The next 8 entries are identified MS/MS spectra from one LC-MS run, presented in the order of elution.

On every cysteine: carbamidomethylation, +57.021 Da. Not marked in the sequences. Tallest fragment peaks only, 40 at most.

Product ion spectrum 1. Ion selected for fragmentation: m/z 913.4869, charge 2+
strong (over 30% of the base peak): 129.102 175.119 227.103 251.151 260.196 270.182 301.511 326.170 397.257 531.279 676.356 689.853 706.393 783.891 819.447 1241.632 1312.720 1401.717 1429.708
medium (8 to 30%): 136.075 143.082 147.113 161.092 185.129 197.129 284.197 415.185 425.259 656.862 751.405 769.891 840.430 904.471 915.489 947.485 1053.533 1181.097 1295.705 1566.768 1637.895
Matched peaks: {"y1 +K": 147.11, "y2 +L": 260.20, "y3 +H": 397.26, "y11": 1312.72, "y11(2+)": 656.86, "y12(2+) +V": 706.39, "y14 +PE": 1637.90, "y14(2+)": 819.45, "b4": 415.19, "b13": 1429.71, "b14 +H": 1566.77, "b14(2+)": 783.89, "b15(2+) +L": 840.43, "y1-H2O": 129.10, "y11-NH3": 1295.71, "a2": 161.09, "a13": 1401.72, "precursor-H2O(2+)": 904.47, "int(VP)": 197.13, "int(PE)": 227.10, "int(HL)": 251.15, "int(PEV)": 326.17, "immonium Y": 136.08}
Possible sequences:
* STPEVPLRPYMSAHLK, strong
Modified residues: none; Precursor error: +2.0 ppm; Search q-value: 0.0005; Residues the ladder does not order: S1-T2, P3-E4, P6-A13

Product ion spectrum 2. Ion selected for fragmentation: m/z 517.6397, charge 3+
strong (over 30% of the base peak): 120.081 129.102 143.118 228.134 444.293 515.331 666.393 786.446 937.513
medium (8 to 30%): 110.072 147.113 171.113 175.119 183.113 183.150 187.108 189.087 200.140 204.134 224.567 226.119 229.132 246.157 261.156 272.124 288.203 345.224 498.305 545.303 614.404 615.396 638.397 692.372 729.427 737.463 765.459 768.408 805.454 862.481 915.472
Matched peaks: {"y1 +R": 175.12, "y2 +A": 246.16, "y3 +V": 345.22, "y4 +V": 444.29, "y5 +A": 515.33, "y6 +V": 614.40, "y7 +D": 729.43, "y8 +G": 786.45, "b4": 498.31, "b6 +PA": 666.39, "b7 +V": 765.46, "b9 +GD": 937.51, "y2-NH3": 229.13, "b8-NH3": 805.45, "b11-H2O(2+)": 545.30, "a6": 638.40, "a7": 737.46, "int(AV-CO)": 143.12, "int(AV)": 171.11, "int(AVG)": 228.13, "int(VGD)": 272.12}
Possible sequences:
* LRDLPAVGDVAVVAR, very strong
Modified residues: none; Precursor error: +2.1 ppm; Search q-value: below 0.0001; Residues the ladder does not order: L1-L4, P5-A6

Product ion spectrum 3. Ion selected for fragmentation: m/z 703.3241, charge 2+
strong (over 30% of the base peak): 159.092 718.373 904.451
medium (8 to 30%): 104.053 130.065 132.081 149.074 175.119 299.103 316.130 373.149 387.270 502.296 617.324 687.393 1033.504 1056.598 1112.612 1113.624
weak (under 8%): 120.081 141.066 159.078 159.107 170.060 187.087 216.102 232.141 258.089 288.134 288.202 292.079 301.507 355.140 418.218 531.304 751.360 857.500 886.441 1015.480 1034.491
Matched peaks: {"y1 +R": 175.12, "y2 +L": 288.20, "y3 +V": 387.27, "y4 +D": 502.30, "y5 +D": 617.32, "y6 +T": 718.37, "y7 +W": 904.45, "y8 +E": 1033.50, "b3 +ADW": 373.15, "y7-H2O": 886.44, "y8-H2O": 1015.48, "b3-H2O": 355.14, "a2": 159.08, "int(WT)": 288.13, "int(WE)": 316.13, "immonium W": 159.09}
Possible sequences:
* ADWEWTDDVLR, very strong
Modified residues: none; Precursor error: +1.9 ppm; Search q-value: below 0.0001; Residues the ladder does not order: A1-W3

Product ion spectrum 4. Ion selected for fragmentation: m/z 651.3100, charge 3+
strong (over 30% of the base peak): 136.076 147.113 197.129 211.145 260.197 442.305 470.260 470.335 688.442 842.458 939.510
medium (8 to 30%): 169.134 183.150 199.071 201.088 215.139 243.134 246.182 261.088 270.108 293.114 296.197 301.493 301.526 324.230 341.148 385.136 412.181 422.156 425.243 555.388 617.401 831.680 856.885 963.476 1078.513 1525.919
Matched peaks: {"y1 +K": 147.11, "y2 +L": 260.20, "y4 +PL": 470.34, "y5 +F": 617.40, "y6 +A": 688.44, "y9 +DDC": 1078.51, "b5-H2O": 412.18, "int(PLL)": 324.23}
Possible sequences:
* AAEGTAMELDDCAFPLLK, strong
Modified residues: only the fixed ones; Precursor error: +0.8 ppm; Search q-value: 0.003; Organism: Streptomyces peucetius; Residues the ladder does not order: A1-L9, D10-C12, P15-L16
Likely also present: ELLSEYEFPGDDLPVVK, charge 3, m/z 650.66; its peaks: b2 243.13, y2 246.18, y4 442.31, y5 555.39, y8 842.46, y9 939.51

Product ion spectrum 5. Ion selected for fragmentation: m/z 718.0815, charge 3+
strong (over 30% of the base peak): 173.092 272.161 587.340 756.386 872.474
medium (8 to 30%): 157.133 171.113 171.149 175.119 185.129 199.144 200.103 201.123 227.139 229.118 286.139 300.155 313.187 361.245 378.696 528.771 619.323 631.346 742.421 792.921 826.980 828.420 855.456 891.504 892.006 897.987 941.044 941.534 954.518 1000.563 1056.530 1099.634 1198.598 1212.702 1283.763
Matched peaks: {"y3 +TLK": 361.25, "y5 +PE": 587.34, "y8 +GEV": 872.47, "y9 +K": 1000.56, "y10 +V": 1099.63, "y12 +AI": 1283.76, "y16(2+)": 826.98, "y17(2+) +E": 891.50, "y18(2+) +V": 941.04, "b2 +TA": 173.09, "b3 +V": 272.16, "y8-NH3": 855.46, "int(LA-CO)": 157.13, "int(AV)": 171.11, "int(VV-CO)": 171.15, "int(LA)": 185.13, "int(VV)": 199.14, "int(AQ)": 200.10, "int(VE-CO)": 201.12, "int(VE)": 229.12, "int(VEG)": 286.14, "int(EGL)": 300.16, "int(LAQ)": 313.19, "y17(2+) M+1": 892.01}
Possible sequences:
* TAVVEGLAQAIVKGEVPETLK, very strong
Modified residues: none; Precursor error: +3.5 ppm; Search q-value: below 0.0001; Organism: Streptomyces peucetius; Residues the ladder does not order: T1-A2, G6-Q9, A10-I11, G14-V16, P17-E18, T19-K21

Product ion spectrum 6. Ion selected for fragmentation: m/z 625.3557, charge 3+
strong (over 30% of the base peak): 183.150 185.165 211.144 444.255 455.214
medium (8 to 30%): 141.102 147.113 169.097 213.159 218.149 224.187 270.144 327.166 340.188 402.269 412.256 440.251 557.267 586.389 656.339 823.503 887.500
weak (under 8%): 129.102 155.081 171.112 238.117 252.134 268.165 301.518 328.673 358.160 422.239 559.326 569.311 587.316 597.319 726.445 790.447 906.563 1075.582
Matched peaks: {"y1 +K": 147.11, "y2 +A": 218.15, "y4 +AL": 402.27, "y6 +AL": 586.39, "y8 +GM(ox)": 790.45, "y9 +P": 887.50, "y9(2+)": 444.26, "y11 +ST": 1075.58, "b2 +VL": 213.16, "y1-H2O": 129.10, "y8-CH4SO": 726.45, "y9-CH4SO": 823.50, "y9-CH4SO(2+)": 412.26, "a2": 185.17, "int(PAT-H2O)": 252.13, "int(PAT)": 270.14, "int(PATG)": 327.17, "int(PATGL)": 440.25, "int(PATGLF)": 587.32}
Possible sequences:
* VLPATGLFSTPGM(ox)ALALAK, strong
Modified residues: oxidation on M13; Precursor error: +3.7 ppm; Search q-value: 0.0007; Residues the ladder does not order: V1-L2, P3-F8, S9-T10, G12-M13, A14-L15, A16-L17

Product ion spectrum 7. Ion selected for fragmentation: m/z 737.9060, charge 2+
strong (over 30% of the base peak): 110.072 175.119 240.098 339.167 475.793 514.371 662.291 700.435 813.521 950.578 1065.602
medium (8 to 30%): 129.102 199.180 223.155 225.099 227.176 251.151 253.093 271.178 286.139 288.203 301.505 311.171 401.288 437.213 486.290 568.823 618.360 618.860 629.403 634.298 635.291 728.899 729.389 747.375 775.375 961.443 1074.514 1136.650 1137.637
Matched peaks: {"y1 +R": 175.12, "y2 +L": 288.20, "y3 +L": 401.29, "y4 +L": 514.37, "y5 +D": 629.40, "y6 +A": 700.44, "y7 +L": 813.52, "y8 +H": 950.58, "y8(2+)": 475.79, "y9 +D": 1065.60, "y10 +A": 1136.65, "y10(2+)": 568.82, "y11(2+) +V": 618.36, "b2 +(pyro)-QQ": 240.10, "b3 +V": 339.17, "b6 +ADH": 662.29, "b7 +L": 775.38, "b9 +AD": 961.44, "b10 +L": 1074.51, "y2-NH3": 271.18, "a3": 311.17, "a6": 634.30, "a7": 747.38, "precursor-H2O(2+)": 728.90, "precursor-NH3(2+)": 729.39, "int(LL-CO)": 199.18, "int(HL-CO)": 223.16, "int(DH-CO)": 225.10, "int(LL)": 227.18, "int(HL)": 251.15, "int(DH)": 253.09, "int(VAD)": 286.14, "int(ADHL)": 437.21, "immonium H": 110.07, "y11(2+) M+1": 618.86}
Possible sequences:
* (pyro)-QQVADHLADLLLR, very strong
Modified residues: cyclisation to pyroglutamate on the N-terminus; Precursor error: +2.4 ppm; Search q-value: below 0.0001; Organism: Streptomyces peucetius; Residues the ladder does not order: Q1-Q2

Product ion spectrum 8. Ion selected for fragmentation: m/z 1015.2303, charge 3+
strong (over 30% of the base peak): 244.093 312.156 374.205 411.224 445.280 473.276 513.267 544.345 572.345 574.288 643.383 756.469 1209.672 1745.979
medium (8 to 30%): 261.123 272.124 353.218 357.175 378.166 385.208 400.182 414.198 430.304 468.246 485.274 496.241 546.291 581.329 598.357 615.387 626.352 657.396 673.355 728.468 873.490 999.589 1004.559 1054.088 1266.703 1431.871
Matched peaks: {"y4": 430.30, "y13": 1431.87, "y16 +PGC": 1745.98, "y16(2+)": 873.49, "y18(2+) +YV": 1004.56, "y19(2+) +V": 1054.09, "y22(2+) +PVD": 1209.67, "b3 +GVD": 272.12, "b4 +Q": 400.18, "b5 +I": 513.27, "b6 +I": 626.35, "b5-NH3": 496.24, "a5": 485.27, "a6": 598.36, "int(PVD)": 312.16, "int(DQI)": 357.18, "int(DVY)": 378.17, "int(PVDV)": 411.22, "int(PVDVY)": 574.29, "int(PVDVYV)": 673.36}
Possible sequences:
* GVDQIIPVDVYVPGCPPRPEALLQGILK, strong
Modified residues: only the fixed ones; Precursor error: +3.8 ppm; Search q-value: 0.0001; Organism: Streptomyces peucetius; Residues the ladder does not order: G1-D3, P7-D9, Y11-V12, P13-C15, P16-Q24, G25-K28

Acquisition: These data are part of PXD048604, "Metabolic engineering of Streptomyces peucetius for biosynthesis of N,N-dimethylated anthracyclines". Origin (species): Streptomyces peucetius subsp. caesius. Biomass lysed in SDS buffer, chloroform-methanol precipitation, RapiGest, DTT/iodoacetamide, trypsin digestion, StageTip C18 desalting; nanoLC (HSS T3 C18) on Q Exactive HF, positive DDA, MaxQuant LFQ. Digest: trypsin. Measured on Q Exactive HF (HCD).